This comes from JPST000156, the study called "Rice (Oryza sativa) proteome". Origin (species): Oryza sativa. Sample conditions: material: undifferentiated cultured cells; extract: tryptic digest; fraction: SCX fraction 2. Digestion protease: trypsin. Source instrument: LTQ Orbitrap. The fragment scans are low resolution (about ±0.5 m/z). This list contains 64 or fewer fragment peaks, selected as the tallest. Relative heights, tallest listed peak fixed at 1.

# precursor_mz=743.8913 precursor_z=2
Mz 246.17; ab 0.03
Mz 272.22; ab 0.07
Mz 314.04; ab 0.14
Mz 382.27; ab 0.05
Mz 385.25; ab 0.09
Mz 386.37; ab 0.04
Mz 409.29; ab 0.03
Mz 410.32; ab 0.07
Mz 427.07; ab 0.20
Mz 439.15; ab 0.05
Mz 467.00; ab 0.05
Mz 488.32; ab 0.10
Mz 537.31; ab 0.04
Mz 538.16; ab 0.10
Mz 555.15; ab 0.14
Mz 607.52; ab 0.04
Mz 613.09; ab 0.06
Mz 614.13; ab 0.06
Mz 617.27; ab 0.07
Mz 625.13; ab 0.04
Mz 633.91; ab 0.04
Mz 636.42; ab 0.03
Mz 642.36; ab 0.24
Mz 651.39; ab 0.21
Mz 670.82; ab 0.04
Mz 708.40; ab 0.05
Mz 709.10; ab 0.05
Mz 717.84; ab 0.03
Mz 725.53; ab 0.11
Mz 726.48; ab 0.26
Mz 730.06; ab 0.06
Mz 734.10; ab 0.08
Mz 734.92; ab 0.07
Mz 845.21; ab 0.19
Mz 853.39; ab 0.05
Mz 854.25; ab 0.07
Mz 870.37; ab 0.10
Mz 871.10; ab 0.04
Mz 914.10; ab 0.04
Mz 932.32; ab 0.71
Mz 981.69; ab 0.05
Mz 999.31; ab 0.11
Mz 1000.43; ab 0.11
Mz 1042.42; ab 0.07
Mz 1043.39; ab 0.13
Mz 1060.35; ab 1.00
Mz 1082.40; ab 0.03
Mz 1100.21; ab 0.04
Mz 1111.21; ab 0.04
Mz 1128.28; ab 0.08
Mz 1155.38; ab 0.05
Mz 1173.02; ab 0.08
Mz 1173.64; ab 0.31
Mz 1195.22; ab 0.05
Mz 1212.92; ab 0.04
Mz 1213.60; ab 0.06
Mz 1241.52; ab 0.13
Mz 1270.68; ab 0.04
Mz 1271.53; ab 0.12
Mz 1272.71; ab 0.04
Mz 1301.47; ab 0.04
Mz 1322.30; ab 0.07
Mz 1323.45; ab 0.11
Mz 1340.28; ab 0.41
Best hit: ANQIQSDLEELVK
Posterior probability: 99%
Modified residues: none
Error: +0.4 ppm
Protein match: Calcium-binding EF hand protein-like (Os06g0728600, A3BFL8)
Position in protein: 673-685
Measured neutral mass: 1485.768 Da
Assigned peaks:
mz,ion
1060.35,y9+
932.32,y8+
1340.28,b12+
1173.64,y10+
642.36,b6+ or y11-H2O++
651.39,y11++
427.07,b4+
845.21,y7+
555.15,b5+
314.04,b3+
1241.52,b11+
1043.39,y9-NH3+
999.31,b9+
1323.45,b12-NH3+
488.32,y4+
538.16,b5-NH3+
870.37,b8+
1128.28,b10+
1042.42,y9-H2O+
617.27,y5+
708.40,y12++
853.39,b8-NH3+
1155.38,y10-H2O+
537.31,b5-H2O+
1301.47,y11+
625.13,b6-NH3+
1111.21,b10-NH3+
246.17,y2+